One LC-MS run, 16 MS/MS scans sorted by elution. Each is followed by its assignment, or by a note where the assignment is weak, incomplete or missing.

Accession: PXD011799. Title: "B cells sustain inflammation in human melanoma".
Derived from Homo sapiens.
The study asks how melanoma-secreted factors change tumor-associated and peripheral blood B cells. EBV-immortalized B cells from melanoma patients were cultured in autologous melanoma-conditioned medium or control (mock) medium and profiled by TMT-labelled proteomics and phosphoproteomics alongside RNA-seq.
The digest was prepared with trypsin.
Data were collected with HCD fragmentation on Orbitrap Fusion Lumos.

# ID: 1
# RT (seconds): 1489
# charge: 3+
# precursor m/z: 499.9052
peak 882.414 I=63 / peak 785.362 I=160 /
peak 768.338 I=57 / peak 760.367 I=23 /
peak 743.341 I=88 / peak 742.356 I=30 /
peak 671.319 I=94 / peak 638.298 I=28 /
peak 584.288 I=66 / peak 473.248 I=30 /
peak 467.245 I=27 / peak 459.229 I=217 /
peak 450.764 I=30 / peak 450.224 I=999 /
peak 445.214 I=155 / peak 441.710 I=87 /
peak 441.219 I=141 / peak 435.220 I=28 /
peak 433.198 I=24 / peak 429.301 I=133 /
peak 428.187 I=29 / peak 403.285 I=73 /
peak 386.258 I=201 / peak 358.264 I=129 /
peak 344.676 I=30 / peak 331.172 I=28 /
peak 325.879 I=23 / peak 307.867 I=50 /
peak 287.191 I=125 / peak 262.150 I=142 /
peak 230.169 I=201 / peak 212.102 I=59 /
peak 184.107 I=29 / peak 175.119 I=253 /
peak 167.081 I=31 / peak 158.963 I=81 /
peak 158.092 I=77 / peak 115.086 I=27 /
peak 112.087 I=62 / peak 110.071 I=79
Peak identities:
175.12 y1 +R
262.15 y2 +S
287.19 b1 +(tmt)-G
386.26 b2 +V
158.09 y1-NH3
331.17 y3-H3PO4
445.21 y4-H3PO4
344.68 y6-H3PO4++
450.22 y8-H3PO4++
358.26 a2
467.25 parent-H3PO4+++
184.11 internal PN-CO
212.10 internal PN
112.09 immonium R-NH3
230.17 tag ion
Proposed peptide: (tmt)-GVDPNSRNS(ph)SR [0.75]; (tmt)-GVDPNSRNSS(ph)R [0.15]
Protein: Jupiter microtubule associated homolog 1 (JPT1, Q9UK76); Species: Homo sapiens

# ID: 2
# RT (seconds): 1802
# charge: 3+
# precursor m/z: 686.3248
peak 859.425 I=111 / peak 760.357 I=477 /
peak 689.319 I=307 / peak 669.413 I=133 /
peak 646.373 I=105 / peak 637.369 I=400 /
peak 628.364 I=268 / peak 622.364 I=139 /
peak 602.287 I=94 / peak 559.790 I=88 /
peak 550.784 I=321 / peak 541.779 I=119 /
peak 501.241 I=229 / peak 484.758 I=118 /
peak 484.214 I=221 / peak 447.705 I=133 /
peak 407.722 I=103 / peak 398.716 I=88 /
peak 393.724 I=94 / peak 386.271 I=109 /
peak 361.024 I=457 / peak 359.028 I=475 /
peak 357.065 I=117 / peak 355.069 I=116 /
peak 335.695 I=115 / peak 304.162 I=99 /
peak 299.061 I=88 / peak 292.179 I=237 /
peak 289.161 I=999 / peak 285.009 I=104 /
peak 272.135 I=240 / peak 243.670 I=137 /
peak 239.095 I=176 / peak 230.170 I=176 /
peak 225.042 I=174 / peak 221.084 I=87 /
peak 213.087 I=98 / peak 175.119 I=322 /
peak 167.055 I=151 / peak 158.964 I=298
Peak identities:
175.12 y1 +R
289.16 y2 +N
501.24 y4 +PD
602.29 y5 +T
689.32 y6 +S
760.36 y7 +A
859.43 y8 +V
386.27 b1 +(tmt)-R
272.14 y2-NH3
484.21 y4-NH3
292.18 b3-H3PO4++
335.70 b4-H3PO4++
407.72 b6-H3PO4++
447.71 b6-H2O++
550.78 b9-H3PO4++
213.09 internal PD
230.17 tag ion
Proposed peptide: (tmt)-RQS(ph)SGSATNVASTPDNR [0.90]; (tmt)-RQSS(ph)GSATNVASTPDNR [0.05]
Molecular formula: C75[13C]4H135N27[15N]O34P; Explained intensity: 52%; Protein: CLIP-associating protein 1 (CLASP1, Q7Z460); Species: Homo sapiens; Stretches of unproven order: Q2-N9, P14-D15

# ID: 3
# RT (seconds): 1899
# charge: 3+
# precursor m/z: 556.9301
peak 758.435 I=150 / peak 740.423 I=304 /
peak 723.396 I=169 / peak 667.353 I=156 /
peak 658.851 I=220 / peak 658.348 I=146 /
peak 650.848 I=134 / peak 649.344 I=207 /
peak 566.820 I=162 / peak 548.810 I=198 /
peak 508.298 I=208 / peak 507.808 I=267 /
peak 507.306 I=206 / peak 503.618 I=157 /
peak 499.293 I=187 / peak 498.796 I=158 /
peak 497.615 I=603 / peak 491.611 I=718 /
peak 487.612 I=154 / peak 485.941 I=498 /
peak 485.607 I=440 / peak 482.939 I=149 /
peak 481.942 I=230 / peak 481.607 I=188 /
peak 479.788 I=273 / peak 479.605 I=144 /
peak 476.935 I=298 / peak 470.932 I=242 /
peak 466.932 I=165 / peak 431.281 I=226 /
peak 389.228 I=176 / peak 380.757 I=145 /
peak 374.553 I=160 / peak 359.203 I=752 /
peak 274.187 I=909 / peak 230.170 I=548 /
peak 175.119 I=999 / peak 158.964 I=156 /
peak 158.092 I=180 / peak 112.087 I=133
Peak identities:
175.12 y1 +R
359.20 y3 +PS
158.09 y1-NH3
479.79 b6-H3PO4++
112.09 immonium R-NH3
230.17 tag ion
Proposed peptide: (tmt)-K(tmt)GGSTS(ph)SS(ph)PSR [0.30]; (tmt)-K(tmt)GGS(ph)TSSS(ph)PSR [0.20]; (tmt)-K(tmt)GGST(ph)SSS(ph)PSR [0.15]; (tmt)-K(tmt)GGSTSS(ph)S(ph)PSR [0.10]; something unlisted [0.25]

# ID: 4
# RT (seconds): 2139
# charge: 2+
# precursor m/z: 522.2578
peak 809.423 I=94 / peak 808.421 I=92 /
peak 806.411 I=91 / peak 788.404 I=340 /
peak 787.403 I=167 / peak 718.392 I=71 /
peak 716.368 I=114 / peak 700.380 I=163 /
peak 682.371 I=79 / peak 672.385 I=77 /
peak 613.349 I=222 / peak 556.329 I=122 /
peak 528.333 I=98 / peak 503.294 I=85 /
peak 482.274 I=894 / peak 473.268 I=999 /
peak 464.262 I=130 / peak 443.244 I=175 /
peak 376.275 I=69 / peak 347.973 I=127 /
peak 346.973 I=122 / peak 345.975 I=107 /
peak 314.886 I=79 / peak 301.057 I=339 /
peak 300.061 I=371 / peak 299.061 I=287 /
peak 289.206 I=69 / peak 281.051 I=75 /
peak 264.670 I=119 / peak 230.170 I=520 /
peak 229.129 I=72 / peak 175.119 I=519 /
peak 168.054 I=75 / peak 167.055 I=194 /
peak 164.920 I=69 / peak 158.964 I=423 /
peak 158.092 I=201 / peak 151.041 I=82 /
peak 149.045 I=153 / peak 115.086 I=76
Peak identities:
175.12 y1 +R
503.29 y5
158.09 y1-NH3
229.13 y2-NH3
443.24 b3-H3PO4
556.33 b4-H3PO4
613.35 b5-H3PO4
700.38 b6-H3PO4
289.21 a1
473.27 parent-H3PO4++
230.17 tag ion
Proposed peptide: (tmt)-SGS(ph)LGSAR [0.60]; (tmt)-S(ph)GSLGSAR [0.40]
Protein: DENN domain-containing protein 4B (DENND4B, O75064); Species: Homo sapiens

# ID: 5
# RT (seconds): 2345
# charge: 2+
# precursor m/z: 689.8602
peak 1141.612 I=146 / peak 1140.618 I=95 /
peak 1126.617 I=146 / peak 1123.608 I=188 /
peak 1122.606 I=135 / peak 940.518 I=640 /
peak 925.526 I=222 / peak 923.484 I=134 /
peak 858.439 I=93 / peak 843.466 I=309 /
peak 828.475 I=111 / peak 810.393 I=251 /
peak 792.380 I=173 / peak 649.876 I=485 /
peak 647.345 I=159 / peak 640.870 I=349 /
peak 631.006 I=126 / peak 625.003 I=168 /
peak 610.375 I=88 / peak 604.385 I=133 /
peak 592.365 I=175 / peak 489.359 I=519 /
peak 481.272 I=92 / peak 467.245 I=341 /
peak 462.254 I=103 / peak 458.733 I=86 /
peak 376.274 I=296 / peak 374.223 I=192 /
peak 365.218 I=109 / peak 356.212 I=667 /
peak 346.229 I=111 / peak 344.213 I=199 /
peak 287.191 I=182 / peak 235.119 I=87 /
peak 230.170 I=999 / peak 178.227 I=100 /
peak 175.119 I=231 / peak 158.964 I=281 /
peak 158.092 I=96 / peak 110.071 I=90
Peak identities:
376.27 y1 +K(tmt)
489.36 y2 +L
604.39 y3 +D
828.48 y5 +HS
925.53 y6 +P
287.19 b1 +(tmt)-G
356.21 b2-H3PO4
792.38 b6-H3PO4
640.87 parent-H3PO4++
110.07 immonium H
230.17 tag ion
Proposed peptide: (tmt)-GS(ph)PHSDLK(tmt) [0.98]
Molecular formula: C51[13C]8H98N13[15N]2O20P; Explained intensity: 41%; Protein: Nuclear receptor corepressor 1 (NCOR1, O75376); Species: Homo sapiens; Stretches of unproven order: H4-S5

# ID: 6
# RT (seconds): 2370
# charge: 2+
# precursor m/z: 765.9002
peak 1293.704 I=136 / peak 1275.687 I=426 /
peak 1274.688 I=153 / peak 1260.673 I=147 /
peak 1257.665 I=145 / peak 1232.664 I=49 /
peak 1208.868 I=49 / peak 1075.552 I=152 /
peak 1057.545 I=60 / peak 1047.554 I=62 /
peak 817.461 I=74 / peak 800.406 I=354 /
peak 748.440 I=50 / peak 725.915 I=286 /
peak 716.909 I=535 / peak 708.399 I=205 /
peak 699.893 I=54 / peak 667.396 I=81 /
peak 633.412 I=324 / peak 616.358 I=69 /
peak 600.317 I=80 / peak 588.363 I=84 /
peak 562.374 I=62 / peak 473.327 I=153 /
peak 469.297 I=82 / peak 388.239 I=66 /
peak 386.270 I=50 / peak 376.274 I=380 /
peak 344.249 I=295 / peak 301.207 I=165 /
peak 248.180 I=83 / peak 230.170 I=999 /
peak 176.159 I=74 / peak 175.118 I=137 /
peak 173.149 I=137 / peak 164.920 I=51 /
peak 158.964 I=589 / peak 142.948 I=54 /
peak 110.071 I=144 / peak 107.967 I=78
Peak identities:
376.27 y1 +K(tmt)
633.41 y4 +SGL
748.44 y5 +D
386.27 b1 +(tmt)-R
616.36 b3 +TE
817.46 y6-H3PO4
1047.55 y8-H3PO4
800.41 b5-H3PO4
1057.55 b8-H3PO4
588.36 a3
716.91 parent-H3PO4++
230.17 tag ion
Proposed peptide: (tmt)-RTES(ph)DSGLK(tmt) [0.99]
Molecular formula: C55[13C]8H110N15[15N]2O24P; Explained intensity: 42%; Protein: A-kinase anchor protein 13 (AKAP13, Q12802); Species: Homo sapiens; Stretches of unproven order: T2-E3, S6-L8

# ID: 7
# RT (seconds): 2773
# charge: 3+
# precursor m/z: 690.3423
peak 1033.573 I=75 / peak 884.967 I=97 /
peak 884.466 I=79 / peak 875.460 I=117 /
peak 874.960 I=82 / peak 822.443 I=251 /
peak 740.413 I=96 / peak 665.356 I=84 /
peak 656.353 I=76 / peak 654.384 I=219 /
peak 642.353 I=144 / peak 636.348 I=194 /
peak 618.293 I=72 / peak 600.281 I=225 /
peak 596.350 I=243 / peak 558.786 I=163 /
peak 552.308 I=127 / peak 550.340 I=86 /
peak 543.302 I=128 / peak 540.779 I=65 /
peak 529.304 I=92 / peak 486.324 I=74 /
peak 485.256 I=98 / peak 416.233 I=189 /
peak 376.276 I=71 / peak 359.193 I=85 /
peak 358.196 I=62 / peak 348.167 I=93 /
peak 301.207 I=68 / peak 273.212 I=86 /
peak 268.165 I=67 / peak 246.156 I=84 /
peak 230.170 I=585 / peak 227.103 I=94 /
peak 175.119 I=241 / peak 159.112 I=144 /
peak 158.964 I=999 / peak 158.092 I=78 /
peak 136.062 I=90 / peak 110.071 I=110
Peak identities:
175.12 y1 +R
246.16 y2 +A
301.21 b1 +(tmt)-A
416.23 b2 +D
158.09 y1-NH3
596.35 y6-CH4SO
822.44 y8-CH4SO
485.26 b3-H3PO4
600.28 b4-H3PO4
543.30 b7-H3PO4++
656.35 b9-H3PO4++
273.21 a1
268.17 internal PVA
486.32 internal GAK(tmt)
230.17 tag ion
Proposed peptide: (tmt)-ADS(ph)DGAK(tmt)PEPVAM(ox)AR [0.99]
Molecular formula: C78[13C]8H144N21[15N]2O31PS; Explained intensity: 41%; Protein: Hepatoma-derived growth factor-related protein 2 (HDGFL2, Q7Z4V5); Species: Homo sapiens; Stretches of unproven order: S3-M13

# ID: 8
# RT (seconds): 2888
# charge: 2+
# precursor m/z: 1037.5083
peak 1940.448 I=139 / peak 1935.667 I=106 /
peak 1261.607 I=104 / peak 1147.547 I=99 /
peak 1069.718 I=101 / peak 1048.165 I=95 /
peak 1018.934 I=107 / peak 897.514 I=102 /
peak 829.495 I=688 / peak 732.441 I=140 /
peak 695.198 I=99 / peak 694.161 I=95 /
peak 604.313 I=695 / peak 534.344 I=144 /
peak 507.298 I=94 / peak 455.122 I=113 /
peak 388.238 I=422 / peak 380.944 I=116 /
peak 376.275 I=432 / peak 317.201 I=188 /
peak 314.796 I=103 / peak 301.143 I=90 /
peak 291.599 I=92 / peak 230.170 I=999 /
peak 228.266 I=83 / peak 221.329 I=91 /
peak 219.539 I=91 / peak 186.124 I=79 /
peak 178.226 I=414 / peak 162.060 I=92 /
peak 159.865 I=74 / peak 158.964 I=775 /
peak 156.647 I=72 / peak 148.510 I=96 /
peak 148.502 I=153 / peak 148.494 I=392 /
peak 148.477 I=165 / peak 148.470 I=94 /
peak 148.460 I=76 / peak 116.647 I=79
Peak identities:
376.28 y1 +K(tmt)
534.34 y3 +SA
732.44 y5 +PT
829.50 y6 +P
317.20 b1 +(tmt)-S
388.24 b2 +A
604.31 b4 +TD
507.30 y8-H3PO4++
1147.55 b10-H3PO4
230.17 tag ion
Proposed peptide: (tmt)-SATDGNTSTT(ph)PPTSAK(tmt) [0.45]; (tmt)-SATDGNT(ph)STTPPTSAK(tmt) [0.20]; (tmt)-SATDGNTS(ph)TTPPTSAK(tmt) [0.20]; (tmt)-SATDGNTST(ph)TPPTSAK(tmt) [0.10]
Protein: Cullin-4B (CUL4B, Q13620); Species: Homo sapiens

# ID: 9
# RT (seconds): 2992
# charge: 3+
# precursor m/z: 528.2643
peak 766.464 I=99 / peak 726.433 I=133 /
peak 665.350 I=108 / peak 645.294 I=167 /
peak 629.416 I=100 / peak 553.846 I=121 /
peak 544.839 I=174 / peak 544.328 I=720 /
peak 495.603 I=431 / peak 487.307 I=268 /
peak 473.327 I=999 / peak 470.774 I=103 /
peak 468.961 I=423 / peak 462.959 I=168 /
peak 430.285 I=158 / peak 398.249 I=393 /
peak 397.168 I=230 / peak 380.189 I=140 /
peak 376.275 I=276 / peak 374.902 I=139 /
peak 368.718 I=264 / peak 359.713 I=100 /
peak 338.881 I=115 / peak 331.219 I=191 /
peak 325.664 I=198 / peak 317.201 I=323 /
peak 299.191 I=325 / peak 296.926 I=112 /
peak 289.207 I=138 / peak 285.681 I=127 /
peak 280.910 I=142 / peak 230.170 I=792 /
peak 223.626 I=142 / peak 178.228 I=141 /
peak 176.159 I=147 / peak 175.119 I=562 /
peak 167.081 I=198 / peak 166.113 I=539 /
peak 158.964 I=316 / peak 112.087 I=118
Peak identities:
175.12 y1 +R
331.22 y2 +R
166.11 y2++
223.63 y3++ +D
380.19 y6++ +PSE
317.20 b1 +(tmt)-S
430.29 b2 +L
487.31 b3 +G
544.33 b4 +G
645.29 y5-NH3
726.43 b6-H3PO4
289.21 a1
495.60 parent-H3PO4+++
112.09 immonium R-NH3
230.17 tag ion
Proposed peptide: (tmt)-SLGGIS(ph)PSEDRR [0.99]
Molecular formula: C59[13C]4H109N19[15N]O25P; Explained intensity: 47%; Protein: Unconventional myosin-IXa (MYO9A, B2RTY4); Species: Homo sapiens; Stretches of unproven order: I5-S6, P7-E9

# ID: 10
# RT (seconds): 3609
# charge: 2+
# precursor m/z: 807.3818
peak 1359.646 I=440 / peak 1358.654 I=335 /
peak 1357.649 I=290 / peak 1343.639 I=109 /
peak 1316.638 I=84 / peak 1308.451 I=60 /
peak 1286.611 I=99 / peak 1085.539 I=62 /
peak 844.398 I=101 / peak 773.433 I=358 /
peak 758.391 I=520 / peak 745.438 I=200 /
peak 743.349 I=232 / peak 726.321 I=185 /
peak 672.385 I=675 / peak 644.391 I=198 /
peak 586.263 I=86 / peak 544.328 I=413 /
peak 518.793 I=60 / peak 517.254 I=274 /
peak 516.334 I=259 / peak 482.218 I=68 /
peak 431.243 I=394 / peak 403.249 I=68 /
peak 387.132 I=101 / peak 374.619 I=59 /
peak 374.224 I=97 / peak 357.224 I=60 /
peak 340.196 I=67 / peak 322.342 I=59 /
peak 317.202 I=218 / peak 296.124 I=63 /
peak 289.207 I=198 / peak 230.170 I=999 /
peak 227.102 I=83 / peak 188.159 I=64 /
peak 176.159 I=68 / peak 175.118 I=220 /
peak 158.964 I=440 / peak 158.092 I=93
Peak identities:
175.12 y1 +R
317.20 b1 +(tmt)-S
374.22 b2 +G
431.24 b3 +G
544.33 b4 +L
672.39 b5 +Q
773.43 b6 +T
158.09 y1-NH3
357.22 y3-H3PO4
517.25 y4-H3PO4
743.35 y6-H3PO4
844.40 y7-H3PO4
1085.54 y9-H3PO4
289.21 a1
403.25 a3
516.33 a4
644.39 a5
745.44 a6
758.39 parent-H3PO4++
227.10 internal PE
387.13 internal PEC(cam)
230.17 tag ion
Proposed peptide: (tmt)-SGGLQTPEC(cam)LS(ph)R [0.99]
Molecular formula: C60[13C]4H110N18[15N]O25PS; Explained intensity: 69%; Protein: Forkhead box protein K1 (FOXK1, P85037); Species: Homo sapiens; Stretches of unproven order: P7-S11

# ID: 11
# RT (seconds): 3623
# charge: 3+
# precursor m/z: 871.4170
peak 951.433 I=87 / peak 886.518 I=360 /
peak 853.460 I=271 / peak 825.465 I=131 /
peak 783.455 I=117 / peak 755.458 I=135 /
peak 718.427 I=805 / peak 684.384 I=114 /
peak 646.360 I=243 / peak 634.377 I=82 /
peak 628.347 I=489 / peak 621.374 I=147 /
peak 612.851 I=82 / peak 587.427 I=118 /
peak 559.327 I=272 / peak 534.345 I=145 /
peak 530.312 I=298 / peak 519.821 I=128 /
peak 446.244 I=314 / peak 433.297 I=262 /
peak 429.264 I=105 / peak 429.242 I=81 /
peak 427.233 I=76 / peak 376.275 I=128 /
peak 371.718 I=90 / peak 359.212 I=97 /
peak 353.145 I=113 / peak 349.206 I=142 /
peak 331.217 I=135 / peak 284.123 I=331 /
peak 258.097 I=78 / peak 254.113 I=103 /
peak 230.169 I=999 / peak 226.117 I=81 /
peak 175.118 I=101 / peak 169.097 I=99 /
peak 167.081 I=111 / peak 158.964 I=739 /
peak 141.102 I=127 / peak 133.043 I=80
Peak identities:
376.28 y1 +K(tmt)
433.30 y2 +G
534.35 y3 +T
621.37 y4 +S
718.43 y5 +P
886.52 y7 +PA
359.21 b1 +(tmt)-E
446.24 b2 +S
559.33 b3 +I
951.43 b6 +S(ph)PQ
628.35 b4-H3PO4
853.46 b6-H3PO4
331.22 a1
141.10 internal PA-CO
169.10 internal PA
226.12 internal PQ
284.12 internal PAD
133.04 immonium C(cam)
230.17 tag ion
Proposed peptide: (tmt)-ESIS(ph)PQPADSAC(cam)SSPAPSTGK(tmt) [0.95]
Molecular formula: C100[13C]8H177N26[15N]2O42PS; Explained intensity: 62%; Protein: Sentrin-specific protease 6 (SENP6, Q9GZR1); Species: Homo sapiens; Stretches of unproven order: S4-Q6, P7-S14, P15-A16

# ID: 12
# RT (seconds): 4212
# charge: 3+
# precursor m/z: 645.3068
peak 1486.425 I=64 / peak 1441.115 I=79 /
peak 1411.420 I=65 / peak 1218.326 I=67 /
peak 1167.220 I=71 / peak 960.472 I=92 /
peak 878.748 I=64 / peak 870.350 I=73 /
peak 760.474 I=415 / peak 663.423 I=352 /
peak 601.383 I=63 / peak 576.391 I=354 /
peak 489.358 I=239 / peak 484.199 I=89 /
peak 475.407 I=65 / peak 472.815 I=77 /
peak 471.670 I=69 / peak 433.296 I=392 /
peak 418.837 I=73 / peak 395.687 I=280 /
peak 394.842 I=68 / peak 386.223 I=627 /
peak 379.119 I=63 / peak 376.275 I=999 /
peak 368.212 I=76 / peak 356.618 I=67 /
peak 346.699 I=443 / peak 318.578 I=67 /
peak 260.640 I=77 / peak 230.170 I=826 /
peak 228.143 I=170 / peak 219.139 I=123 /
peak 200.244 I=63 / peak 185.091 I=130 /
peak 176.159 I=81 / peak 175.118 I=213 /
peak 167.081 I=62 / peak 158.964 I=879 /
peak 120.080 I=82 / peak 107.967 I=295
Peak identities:
376.28 y1 +K(tmt)
489.36 y2 +L
576.39 y3 +S
663.42 y4 +S
760.47 y5 +P
484.20 b2 +(tmt)-SS(ph)
386.22 b2-H3PO4
230.17 tag ion
Proposed peptide: (tmt)-SS(ph)PPSAGNS(ph)PSSLK(tmt) [0.55]; (tmt)-SS(ph)PPS(ph)AGNSPSSLK(tmt) [0.20]; (tmt)-S(ph)SPPSAGNS(ph)PSSLK(tmt) [0.10]; something unlisted [0.15]
Protein: Krueppel-like factor 3 (KLF3, P57682); Species: Homo sapiens

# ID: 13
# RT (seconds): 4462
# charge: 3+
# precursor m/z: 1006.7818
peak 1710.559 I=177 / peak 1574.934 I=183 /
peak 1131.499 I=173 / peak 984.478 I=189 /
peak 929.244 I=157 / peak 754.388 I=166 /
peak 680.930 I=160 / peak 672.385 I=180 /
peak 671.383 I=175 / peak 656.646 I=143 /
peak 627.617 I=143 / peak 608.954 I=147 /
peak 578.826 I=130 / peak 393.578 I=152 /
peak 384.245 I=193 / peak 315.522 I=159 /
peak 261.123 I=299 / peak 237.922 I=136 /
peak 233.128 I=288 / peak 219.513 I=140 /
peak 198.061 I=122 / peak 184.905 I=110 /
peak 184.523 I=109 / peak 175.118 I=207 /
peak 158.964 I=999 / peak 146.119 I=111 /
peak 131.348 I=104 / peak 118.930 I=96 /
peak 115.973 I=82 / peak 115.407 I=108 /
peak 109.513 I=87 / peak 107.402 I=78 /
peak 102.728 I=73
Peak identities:
175.12 y1 +R
671.38 y6
384.25 b2 +(tmt)-GP
754.39 b6
984.48 b8 +ET
1131.50 b9 +M(ox)
Proposed peptide: (tmt)-GPPEGSETM(ox)PYIDESPTM(ox)S(ph)PQLSAR [0.50]; (tmt)-GPPEGSETM(ox)PYIDES(ph)PTM(ox)SPQLSAR [0.30]; (tmt)-GPPEGSETM(ox)PYIDESPT(ph)M(ox)SPQLSAR [0.05]; something unlisted [0.15]
Protein: Active breakpoint cluster region-related protein (ABR, Q12979); Species: Homo sapiens

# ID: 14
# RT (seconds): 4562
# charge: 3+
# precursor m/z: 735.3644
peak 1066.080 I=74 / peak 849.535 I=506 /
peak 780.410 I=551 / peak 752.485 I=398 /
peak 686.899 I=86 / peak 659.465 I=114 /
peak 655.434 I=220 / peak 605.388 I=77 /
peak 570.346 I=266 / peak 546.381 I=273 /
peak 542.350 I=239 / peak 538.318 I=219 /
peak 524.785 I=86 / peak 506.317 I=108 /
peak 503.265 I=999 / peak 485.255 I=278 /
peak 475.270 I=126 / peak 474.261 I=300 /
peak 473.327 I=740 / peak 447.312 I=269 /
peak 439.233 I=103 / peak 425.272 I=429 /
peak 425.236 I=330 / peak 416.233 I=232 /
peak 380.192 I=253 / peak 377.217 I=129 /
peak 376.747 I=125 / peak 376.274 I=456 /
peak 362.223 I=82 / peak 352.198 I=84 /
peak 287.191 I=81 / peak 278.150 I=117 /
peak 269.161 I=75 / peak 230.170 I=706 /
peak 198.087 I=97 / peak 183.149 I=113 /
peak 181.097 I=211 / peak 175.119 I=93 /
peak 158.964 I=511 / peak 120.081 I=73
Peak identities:
376.27 y1 +K(tmt)
473.33 y2 +P
474.26 y6++
287.19 b1 +(tmt)-G
416.23 b2 +E
503.27 b3 +S
542.35 y3-H3PO4
655.43 y4-H3PO4
752.49 y5-H3PO4
376.75 y5-H3PO4++
849.54 y6-H3PO4
425.27 y6-H3PO4++
485.26 b3-H2O
780.41 b6-H3PO4
475.27 a3
380.19 internal PPGQ
230.17 tag ion
Proposed peptide: (tmt)-GESPPT(ph)PPGQPPIS(ph)PK(tmt) [0.98]
Molecular formula: C87[13C]8H154N20[15N]2O33P2; Explained intensity: 65%; Protein: Phosphatidylinositol 3,4,5-trisphosphate 5-phosphatase 1 (INPP5D, Q92835); Species: Homo sapiens; Stretches of unproven order: P4-Q10, P11-S14

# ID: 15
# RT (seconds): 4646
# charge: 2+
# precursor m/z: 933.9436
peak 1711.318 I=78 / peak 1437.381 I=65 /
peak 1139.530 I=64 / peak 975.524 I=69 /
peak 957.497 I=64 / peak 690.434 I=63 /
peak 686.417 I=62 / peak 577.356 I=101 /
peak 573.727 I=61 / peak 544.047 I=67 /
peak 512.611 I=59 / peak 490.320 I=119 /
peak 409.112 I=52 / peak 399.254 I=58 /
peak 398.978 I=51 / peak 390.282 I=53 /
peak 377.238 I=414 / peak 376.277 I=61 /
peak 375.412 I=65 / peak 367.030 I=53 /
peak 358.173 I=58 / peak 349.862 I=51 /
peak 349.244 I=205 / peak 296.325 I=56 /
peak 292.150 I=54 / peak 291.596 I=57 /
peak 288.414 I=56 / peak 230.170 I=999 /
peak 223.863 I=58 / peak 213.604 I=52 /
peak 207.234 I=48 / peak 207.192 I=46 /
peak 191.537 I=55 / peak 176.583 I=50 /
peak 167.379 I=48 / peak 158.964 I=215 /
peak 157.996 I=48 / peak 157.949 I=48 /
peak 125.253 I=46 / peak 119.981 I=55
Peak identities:
376.28 y1 +K(tmt)
690.43 y4 +SLN
377.24 b1 +(tmt)-F
490.32 b2 +L
577.36 b3 +S
349.24 a1
230.17 tag ion
Proposed peptide: (tmt)-FLSHS(ph)T(ph)DSLNK(tmt) [0.55]; (tmt)-FLS(ph)HS(ph)TDSLNK(tmt) [0.20]; (tmt)-FLS(ph)HST(ph)DSLNK(tmt) [0.20]
Protein: A-kinase anchor protein 13 (AKAP13, Q12802); Species: Homo sapiens

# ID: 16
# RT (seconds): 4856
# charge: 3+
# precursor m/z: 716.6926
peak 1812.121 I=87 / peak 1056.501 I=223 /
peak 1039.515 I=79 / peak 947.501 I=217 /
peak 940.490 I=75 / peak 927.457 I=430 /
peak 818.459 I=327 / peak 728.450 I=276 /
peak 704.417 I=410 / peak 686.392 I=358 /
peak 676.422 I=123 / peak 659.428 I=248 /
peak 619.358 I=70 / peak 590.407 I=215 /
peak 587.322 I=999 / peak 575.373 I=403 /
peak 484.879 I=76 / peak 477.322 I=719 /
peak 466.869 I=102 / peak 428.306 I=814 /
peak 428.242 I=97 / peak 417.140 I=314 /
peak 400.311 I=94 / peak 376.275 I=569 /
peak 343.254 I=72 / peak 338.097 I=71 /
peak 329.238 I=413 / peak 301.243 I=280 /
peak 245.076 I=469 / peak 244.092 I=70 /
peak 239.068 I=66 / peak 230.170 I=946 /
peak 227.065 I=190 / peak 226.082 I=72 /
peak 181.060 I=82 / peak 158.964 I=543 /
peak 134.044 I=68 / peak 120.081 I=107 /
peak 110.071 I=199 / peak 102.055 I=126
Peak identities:
376.28 y1 +K(tmt)
477.32 y2 +T
590.41 y3 +L
329.24 b1 +(tmt)-V
428.31 b2 +V
575.37 b3 +F
704.42 b4 +E
818.46 b5 +N
947.50 b6 +E
659.43 y4-H3PO4
301.24 a1
400.31 a2
676.42 a4
226.08 internal EN-H2O
244.09 internal EN
102.06 immonium E
120.08 immonium F
230.17 tag ion
Proposed peptide: (tmt)-VVFENEQDNSS(ph)LTK(tmt) [0.85]; (tmt)-VVFENEQDNS(ph)SLTK(tmt) [0.10]
Molecular formula: C84[13C]8H149N20[15N]2O34P; Explained intensity: 55%; Protein: Bridge-like lipid transfer protein family member 1 (BLTP1, Q2LD37); Species: Homo sapiens; Stretches of unproven order: Q7-S11